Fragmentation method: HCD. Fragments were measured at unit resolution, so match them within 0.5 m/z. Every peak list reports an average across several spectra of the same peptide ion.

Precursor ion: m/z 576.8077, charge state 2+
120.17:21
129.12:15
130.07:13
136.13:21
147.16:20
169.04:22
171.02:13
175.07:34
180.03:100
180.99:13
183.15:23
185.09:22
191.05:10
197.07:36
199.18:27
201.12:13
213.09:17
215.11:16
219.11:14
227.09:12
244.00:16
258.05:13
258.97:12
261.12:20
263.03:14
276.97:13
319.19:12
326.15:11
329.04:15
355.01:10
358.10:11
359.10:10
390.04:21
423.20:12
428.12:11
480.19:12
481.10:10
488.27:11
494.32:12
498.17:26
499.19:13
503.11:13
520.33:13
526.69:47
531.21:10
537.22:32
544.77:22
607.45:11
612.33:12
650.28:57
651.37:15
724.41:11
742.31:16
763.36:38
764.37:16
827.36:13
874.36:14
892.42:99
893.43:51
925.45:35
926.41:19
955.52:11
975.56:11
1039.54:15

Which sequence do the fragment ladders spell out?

Precursor: m/z 576.8077; charge: 2+; neutral mass: 1151.601 Da.

The y series is read from the C-terminus and starts from water plus a proton (19.018):
y1 175.07: +156.05 = R
y3 423.20: +248.13 = a gap that fits F + T, or M(+15.99) + T (order open)
y4 537.22: +114.02 = N
y5 650.28: +113.06 = L/I
y6 763.36: +113.08 = L/I
y7 892.42: +129.06 = E
y8 1039.54: +147.12 = a gap consistent with F, or M(+15.99)
What is left from the last y ion to MH+: 113.07 = L/I

The b ions, taken from the N-terminus, build up from a proton (1.007):
b2 261.12: +260.11 = a gap that fits E + M, or F + L/I, or L/I + M(+15.99), or P + Y (order open)
b3 390.04: +128.92 = E
b4 503.11: +113.07 = L/I

What the steps support is L(147.12 Da)ELLN(248.13 Da)R; they leave the rest open. L = Leu or Ile.

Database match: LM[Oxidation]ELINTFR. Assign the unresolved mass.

147.12: M[Oxidation], 147.035 by calculation
248.13: TF, 248.116 by calculation
Its calculated mass is 1151.601 Da, and the precursor gives 1151.601.

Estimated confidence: almost certain, 99%
Fragment annotation:
mz,ion
120.17,immonium F
175.07,y1
261.12,b2
390.04,b3
423.20,y3
503.11,b4
520.33,y8^2
537.22,y4
650.28,y5
651.37,y5+i
763.36,y6
764.37,y6+i
892.42,y7
893.43,y7+i
1039.54,y8